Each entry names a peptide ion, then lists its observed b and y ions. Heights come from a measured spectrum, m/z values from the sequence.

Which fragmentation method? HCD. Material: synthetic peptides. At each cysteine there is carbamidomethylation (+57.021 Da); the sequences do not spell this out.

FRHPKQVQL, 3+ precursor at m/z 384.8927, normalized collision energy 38
132.102 <50> "y1"
221.121 <10> "b3++"
304.177 <79> "b2"
333.695 <20> "b5++"
397.725 <59> "b6++"
441.236 <100> "b3"
447.259 <12> "b7++"
538.288 <14> "b4"
666.383 <25> "b5"
794.442 <10> "b6"

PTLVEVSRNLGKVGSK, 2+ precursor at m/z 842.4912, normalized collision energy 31
147.113 <62> "y1"
199.108 <38> "b2"
234.145 <12> "y2"
291.166 <100> "y3"
312.192 <38> "b3"
390.235 <62> "y4"
411.260 <12> "b4"
575.351 <25> "y6"
639.371 <12> "b6"
647.878 <38> "b12++"
697.412 <50> "b13++"
725.922 <38> "b14++"
743.441 <38> "y14++"
769.438 <38> "b15++"
793.965 <25> "y15++"
1045.611 <12> "y10"
1109.631 <25> "b10"
1144.680 <25> "y11"
1166.653 <25> "b11"
1273.722 <38> "y12"
1294.748 <62> "b12"
1372.791 <25> "y13"
1393.816 <38> "b13"

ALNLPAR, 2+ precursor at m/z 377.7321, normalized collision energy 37
175.119 <76> "y1"
185.128 <32> "b2"
246.156 <10> "y2"
299.171 <12> "b3"
343.209 <100> "y3"
456.293 <37> "y4"
570.336 <98> "y5"
683.420 <3> "y6"

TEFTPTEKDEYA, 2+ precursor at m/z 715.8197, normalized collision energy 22
231.098 <64> "b2"
253.118 <30> "y2"
378.166 <36> "b3"
382.161 <1> "y3"
476.717 <23> "y8++"
479.214 <54> "b4"
525.243 <1> "b9++"
527.240 <5> "y9++"
576.266 <3> "b5"
589.764 <17> "b10++"
600.775 <15> "y10++"
625.283 <5> "y5"
665.296 <1> "y11++"
671.296 <35> "b11++"
754.325 <3> "y6"
806.357 <3> "b7"
855.373 <3> "y7"
952.426 <100> "y8"
1049.479 <2> "b9"
1053.474 <23> "y9"
1178.521 <35> "b10"
1200.542 <25> "y10"
1341.584 <1> "b11"

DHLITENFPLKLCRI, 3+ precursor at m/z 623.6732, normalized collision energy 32
253.093 <100> "b2"
288.203 <2> "y2"
345.210 <3> "y5++"
366.177 <41> "b3"
401.752 <1> "y6++"
448.234 <8> "y3"
450.278 <19> "y7++"
479.261 <8> "b4"
523.813 <5> "y8++"
561.318 <14> "y4"
580.309 <5> "b5"
580.834 <5> "y9++"
645.355 <4> "y10++"
689.413 <12> "y5"
695.879 <21> "y11++"
709.352 <4> "b6"
752.421 <22> "y12++"
802.497 <6> "y6"
808.963 <13> "y13++"
823.394 <8> "b7"
899.549 <24> "y7"
970.463 <3> "b8"
1046.618 <2> "y8"
1160.661 <2> "y9"

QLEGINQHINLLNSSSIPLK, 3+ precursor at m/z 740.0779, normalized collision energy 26
147.113 <12> "y1"
242.150 <30> "b2"
260.197 <5> "y2"
357.250 <96> "y3"
371.193 <13> "b3"
423.240 <2> "y8++"
470.334 <6> "y4"
479.782 <2> "y9++"
517.275 <2> "b9++"
541.298 <2> "b5"
557.366 <9> "y5"
574.296 <2> "b10++"
630.838 <7> "b11++"
644.398 <14> "y6"
655.341 <2> "b6"
687.380 <2> "b12++"
718.417 <14> "y13++"
731.430 <32> "y7"
782.446 <6> "y14++"
839.468 <76> "y15++"
845.473 <100> "y8"
896.010 <12> "y16++"
924.521 <75> "y17++"
958.557 <35> "y9"
989.042 <91> "y18++"
1045.584 <12> "y19++"
1071.641 <9> "y10"
1185.684 <24> "y11"
1298.768 <7> "y12"

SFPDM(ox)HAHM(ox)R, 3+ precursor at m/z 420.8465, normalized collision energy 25
175.119 <2> "y1"
235.108 <10> "b2"
322.154 <2> "y2"
407.676 <8> "y6++"
459.213 <3> "y3"
465.189 <6> "y7++"
513.716 <100> "y8++"
530.250 <3> "y4"
667.309 <2> "y5"

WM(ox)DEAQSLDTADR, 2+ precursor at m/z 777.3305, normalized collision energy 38
175.119 <82> "y1"
290.146 <9> "y2"
334.122 <16> "b2"
361.183 <14> "y3"
449.149 <8> "b3"
462.231 <100> "y4"
577.258 <28> "y5"
578.192 <2> "b4"
649.229 <2> "b5"
690.342 <17> "y6"
777.374 <54> "y7"
905.432 <23> "y8"
976.469 <42> "y9"
1105.512 <20> "y10"
1220.539 <42> "y11"
1367.574 <2> "y12"

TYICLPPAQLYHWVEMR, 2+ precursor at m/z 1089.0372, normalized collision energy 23
175.119 <4> "y1"
265.118 <7> "b2"
306.159 <5> "y2"
378.202 <6> "b3"
435.202 <5> "y3"
538.233 <21> "b4"
651.317 <23> "b5"
763.882 <79> "y12++"
820.424 <10> "y13++"
857.409 <8> "y6"
900.440 <11> "y14++"
956.982 <14> "y15++"
1020.472 <5> "y7"
1157.602 <4> "b10"
1429.704 <13> "y11"
1457.725 <5> "b12"
1526.757 <100> "y12"
1639.841 <5> "y13"